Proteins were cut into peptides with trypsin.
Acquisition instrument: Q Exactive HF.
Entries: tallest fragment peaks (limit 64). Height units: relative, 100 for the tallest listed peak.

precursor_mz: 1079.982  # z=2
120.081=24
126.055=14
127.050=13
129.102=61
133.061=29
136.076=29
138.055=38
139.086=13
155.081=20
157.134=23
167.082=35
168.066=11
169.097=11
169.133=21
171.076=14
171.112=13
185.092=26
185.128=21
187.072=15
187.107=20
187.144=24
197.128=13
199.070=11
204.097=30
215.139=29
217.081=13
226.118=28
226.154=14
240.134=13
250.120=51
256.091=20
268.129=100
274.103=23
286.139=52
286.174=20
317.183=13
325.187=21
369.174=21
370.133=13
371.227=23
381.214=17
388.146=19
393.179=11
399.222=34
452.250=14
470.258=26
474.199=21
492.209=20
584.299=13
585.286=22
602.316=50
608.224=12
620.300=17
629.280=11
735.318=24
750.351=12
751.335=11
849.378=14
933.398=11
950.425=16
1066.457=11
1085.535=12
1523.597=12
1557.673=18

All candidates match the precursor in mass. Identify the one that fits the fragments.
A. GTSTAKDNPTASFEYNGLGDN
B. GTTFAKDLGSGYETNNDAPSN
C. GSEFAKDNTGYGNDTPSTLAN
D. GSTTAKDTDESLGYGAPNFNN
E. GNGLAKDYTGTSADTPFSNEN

C, namely GSEFAKDNTGYGNDTPSTLAN. Number of matched b and y ions: 1 for A, 2 for B, 11 for C, 1 for D and 1 for E.

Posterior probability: 99%
Fragment matches:
m/z 120.081: F immonium
m/z 127.050: b2-H2O
m/z 133.061: y1
m/z 136.076: Y immonium
m/z 187.072: y2-NH3
m/z 204.097: y2
m/z 256.091: b3-H2O
m/z 268.129: TPS-H2O internal
m/z 274.103: b3
m/z 286.139: TPS internal
m/z 286.174: TLA internal
m/z 317.183: y3
m/z 388.146: DNTG internal
m/z 399.222: PSTL internal
m/z 470.258: PSTLA internal
m/z 474.199: b5-H2O
m/z 492.209: b5
m/z 584.299: y6-H2O
m/z 585.286: y6-NH3
m/z 602.316: y6
m/z 620.300: b6
m/z 735.318: b7
m/z 849.378: b8
m/z 933.398: b9-NH3
m/z 950.425: b9
m/z 1557.673: b15